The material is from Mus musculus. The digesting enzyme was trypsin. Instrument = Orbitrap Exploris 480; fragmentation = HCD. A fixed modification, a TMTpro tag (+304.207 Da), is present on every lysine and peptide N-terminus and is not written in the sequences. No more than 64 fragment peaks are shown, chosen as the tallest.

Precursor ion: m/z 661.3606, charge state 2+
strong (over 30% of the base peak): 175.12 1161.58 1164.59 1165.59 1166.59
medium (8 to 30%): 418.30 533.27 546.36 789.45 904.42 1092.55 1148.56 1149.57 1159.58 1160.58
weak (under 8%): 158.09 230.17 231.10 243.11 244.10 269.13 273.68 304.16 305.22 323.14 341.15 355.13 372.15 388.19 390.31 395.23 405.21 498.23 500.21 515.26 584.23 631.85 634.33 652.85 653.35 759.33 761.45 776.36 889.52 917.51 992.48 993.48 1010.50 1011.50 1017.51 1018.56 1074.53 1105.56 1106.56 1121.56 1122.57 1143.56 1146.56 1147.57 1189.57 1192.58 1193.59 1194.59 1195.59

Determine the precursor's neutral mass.
1320.707 Da [(m/z − 1.00728) × 2].

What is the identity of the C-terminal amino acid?
R, that is, arginine.

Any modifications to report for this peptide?
Nope.

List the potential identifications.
{"LQNEQTER": 0.99}

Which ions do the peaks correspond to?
{"158.09": "y1-NH3", "175.12": "y1", "304.16": "y2", "305.22": "intact tag", "372.15": "internal QNE", "388.19": "y3-NH3", "390.31": "a1", "405.21": "y3", "418.30": "b1", "500.21": "internal QNEQ", "515.26": "y4-H2O", "533.27": "y4", "546.36": "b2", "652.85": "parent-NH3 2+", "653.35": "parent-NH3 2+ isotope", "759.33": "y6-NH3", "761.45": "a4", "776.36": "y6", "789.45": "b4", "889.52": "a5", "904.42": "y7", "917.51": "b5", "1018.56": "b6"}

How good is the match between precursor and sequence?
The m/z should be 661.3552 in theory, so the error is +8.2 ppm.

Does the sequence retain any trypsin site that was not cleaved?
Count: 0.